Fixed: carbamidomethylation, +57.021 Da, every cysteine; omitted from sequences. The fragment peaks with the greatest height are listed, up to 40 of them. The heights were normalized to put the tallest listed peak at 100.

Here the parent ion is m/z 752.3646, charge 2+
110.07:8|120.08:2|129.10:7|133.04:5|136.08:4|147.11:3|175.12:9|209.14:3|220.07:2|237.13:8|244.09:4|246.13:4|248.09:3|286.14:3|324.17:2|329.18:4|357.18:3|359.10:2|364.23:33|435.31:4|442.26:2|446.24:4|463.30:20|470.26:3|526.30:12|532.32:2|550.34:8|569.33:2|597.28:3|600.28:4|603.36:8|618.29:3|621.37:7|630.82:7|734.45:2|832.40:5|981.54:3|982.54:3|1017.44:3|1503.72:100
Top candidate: AGDLLVMADGDRDR
Probability correct: 90%
Modifications: none | Theoretical neutral mass: 1502.7147 Da | Precursor mass error: -0.1 ppm | Matched intensity: 46% | Bonds covered: 7 of 13 | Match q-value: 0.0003 | Taxon: Nematostella vectensis | Neutral mass: 1502.715 Da
Assigned peaks: y1 175.12, y3 446.24, y5 618.29, y11++ 630.82, b3 244.09, b4 357.18, b5 470.26, b6 569.33, y5-H2O 600.28, y9-NH3 1017.44, a4 329.18, precursor 1503.72

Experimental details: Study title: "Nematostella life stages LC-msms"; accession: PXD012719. Source species: Nematostella vectensis. Proteins were digested with trypsin. Spectrometer: Q Exactive. The software merged each recognised isotope cluster into one peak at charge 1.